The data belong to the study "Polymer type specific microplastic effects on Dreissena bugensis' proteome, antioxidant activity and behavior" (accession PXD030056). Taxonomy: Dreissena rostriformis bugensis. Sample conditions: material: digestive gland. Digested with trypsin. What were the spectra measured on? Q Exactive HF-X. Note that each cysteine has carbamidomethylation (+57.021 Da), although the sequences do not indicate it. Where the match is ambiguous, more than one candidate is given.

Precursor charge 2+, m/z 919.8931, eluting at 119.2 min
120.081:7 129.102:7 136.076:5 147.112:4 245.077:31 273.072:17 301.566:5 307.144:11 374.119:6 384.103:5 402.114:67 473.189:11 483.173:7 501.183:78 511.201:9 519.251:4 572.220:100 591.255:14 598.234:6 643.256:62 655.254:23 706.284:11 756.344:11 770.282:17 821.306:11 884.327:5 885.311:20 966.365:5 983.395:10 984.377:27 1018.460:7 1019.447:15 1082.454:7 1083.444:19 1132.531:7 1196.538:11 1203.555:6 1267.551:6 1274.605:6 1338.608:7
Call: DDGDVAALVVDNGSGM(ox)CK
Match confidence: 0.85
Runners-up: none found
Mods: oxidation on M16 | Bond coverage: 8 of 17 | Residues the ladder does not order: D1-L8, D11-N12, G15-M16
Fragment ions: y6 = 655.254, y6-CH4SO = 591.255, y2 = 307.144, y9 = 983.395, y4 = 511.201, y1-H2O = 129.102, y10 = 1082.454, y10-CH4SO = 1018.460, y5 = 598.234, y8 = 884.327, y9-NH3 = 966.365, y1 = 147.112